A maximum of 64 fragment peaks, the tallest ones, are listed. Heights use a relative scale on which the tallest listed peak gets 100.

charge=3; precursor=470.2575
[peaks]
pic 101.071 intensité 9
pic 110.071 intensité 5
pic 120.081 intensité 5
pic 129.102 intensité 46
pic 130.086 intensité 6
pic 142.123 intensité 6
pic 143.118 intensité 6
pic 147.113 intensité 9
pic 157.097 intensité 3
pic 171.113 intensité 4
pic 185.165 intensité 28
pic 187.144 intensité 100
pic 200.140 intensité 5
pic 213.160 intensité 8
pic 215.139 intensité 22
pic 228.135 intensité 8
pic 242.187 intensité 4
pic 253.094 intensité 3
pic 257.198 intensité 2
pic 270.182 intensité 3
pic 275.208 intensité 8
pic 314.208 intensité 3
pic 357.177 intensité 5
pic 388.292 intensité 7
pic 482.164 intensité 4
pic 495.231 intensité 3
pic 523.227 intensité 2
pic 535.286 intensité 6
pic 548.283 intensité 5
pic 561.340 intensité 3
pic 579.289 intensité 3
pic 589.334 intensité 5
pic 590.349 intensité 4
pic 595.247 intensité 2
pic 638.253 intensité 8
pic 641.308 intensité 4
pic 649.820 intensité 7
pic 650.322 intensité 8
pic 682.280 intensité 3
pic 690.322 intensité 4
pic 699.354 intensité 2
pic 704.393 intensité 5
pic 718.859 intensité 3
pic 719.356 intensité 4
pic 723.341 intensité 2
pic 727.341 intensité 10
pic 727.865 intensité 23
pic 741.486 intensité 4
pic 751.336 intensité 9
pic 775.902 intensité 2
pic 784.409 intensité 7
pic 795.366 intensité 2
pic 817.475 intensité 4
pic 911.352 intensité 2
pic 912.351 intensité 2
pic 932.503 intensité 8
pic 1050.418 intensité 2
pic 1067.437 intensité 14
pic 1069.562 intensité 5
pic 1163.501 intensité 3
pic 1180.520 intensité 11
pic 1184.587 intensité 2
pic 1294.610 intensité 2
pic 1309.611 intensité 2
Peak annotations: none
Suggested sequence: none found
Precursor neutral mass: 1407.751 Da

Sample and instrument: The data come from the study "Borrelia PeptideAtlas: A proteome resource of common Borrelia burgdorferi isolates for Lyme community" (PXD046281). Organism of origin: Borreliella burgdorferi. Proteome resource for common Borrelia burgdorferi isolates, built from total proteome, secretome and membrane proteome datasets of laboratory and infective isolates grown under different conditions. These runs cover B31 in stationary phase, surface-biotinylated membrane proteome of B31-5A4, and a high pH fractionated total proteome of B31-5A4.